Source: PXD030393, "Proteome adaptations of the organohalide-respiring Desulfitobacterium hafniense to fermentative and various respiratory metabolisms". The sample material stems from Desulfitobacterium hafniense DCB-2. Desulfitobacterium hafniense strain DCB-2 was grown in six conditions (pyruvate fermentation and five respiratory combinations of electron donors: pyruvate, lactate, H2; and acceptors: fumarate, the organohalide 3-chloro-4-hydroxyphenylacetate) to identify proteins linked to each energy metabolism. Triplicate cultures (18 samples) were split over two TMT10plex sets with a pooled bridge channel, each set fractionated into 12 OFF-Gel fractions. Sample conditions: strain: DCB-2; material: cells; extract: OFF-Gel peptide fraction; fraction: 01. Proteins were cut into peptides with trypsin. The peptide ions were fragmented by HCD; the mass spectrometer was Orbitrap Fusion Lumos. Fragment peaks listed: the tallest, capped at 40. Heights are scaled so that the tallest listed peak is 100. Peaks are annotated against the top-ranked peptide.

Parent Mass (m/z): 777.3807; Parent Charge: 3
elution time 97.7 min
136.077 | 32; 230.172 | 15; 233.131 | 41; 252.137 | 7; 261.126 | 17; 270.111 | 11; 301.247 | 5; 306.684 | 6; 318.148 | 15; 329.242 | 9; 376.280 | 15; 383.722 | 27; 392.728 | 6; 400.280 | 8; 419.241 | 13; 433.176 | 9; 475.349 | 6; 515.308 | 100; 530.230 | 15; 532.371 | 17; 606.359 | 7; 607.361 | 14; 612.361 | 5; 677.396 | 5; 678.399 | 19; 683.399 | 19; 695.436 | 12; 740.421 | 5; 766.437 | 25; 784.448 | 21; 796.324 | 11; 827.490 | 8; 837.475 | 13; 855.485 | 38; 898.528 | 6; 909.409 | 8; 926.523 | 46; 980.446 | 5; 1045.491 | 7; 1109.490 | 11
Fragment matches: y1 at 376.28; y2 at 475.35; y3 at 532.37; y4 at 695.44; b5 at 796.32; b6 at 909.41; b7 at 980.45; b8 at 1109.49; b8-64 at 1045.49; Imm-Y at 136.08; cleaved tag at 230.17
Peptide candidates:
#1 (tmt)-M(ox)GDC(cam)SLAEYAYEYGVK(tmt)	confident, 99%
Formula: C97[13C]8H158N20[15N]2O33S2
Calculated monoisotopic mass: 2329.1012 Da
Explained intensity: 21%
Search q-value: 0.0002